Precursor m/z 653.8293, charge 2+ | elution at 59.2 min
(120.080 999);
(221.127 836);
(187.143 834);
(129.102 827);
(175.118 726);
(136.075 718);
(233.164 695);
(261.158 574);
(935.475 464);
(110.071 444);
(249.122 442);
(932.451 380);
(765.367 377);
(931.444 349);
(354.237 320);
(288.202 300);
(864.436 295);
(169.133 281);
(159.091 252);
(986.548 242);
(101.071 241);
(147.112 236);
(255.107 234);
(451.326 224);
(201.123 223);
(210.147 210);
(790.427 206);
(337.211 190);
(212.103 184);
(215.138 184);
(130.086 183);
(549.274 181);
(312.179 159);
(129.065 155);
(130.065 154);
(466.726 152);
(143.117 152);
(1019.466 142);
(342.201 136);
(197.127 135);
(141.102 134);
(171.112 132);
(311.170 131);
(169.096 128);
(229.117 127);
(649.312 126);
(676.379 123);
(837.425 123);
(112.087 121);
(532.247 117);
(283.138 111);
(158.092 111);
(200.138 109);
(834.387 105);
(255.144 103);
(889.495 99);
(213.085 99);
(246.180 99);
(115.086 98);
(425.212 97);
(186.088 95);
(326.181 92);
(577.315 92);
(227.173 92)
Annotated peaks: 175.118 y1 +R, 549.274 y4 +PYN, 765.367 y6 +LC, 864.436 y7 +V, 935.475 y8 +A, 129.065 b2 +AG, 186.088 b3 +G, 532.247 y4-NH3, 255.107 b4-H2O, 425.212 b6-H2O, 837.425 b10-H2O, 101.071 a2, 158.092 a3, 112.087 immonium R-NH3, 136.075 immonium Y
Peptide matches:
1. AGGSVAVLCPYNR | 99%
PTMs: none; Calculated monoisotopic mass: 1305.6500 Da; Mass error: -4.5 ppm; Bond coverage: 7 of 12; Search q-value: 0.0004; Protein: Polymeric immunoglobulin receptor (PIGR, P01833); Location: 363-375; Neutral mass: 1305.644 Da; Order not shown by the fragments: A1-G2, S4-V5, L8-C9, P10-N12

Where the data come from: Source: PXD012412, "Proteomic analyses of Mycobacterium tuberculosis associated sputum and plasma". Species listed for the study: Mycobacterium tuberculosis and Homo sapiens. Sample details: extract: FASP tryptic digest. Digestion of the proteins employed trypsin. Spectra were recorded on Q Exactive using HCD fragmentation.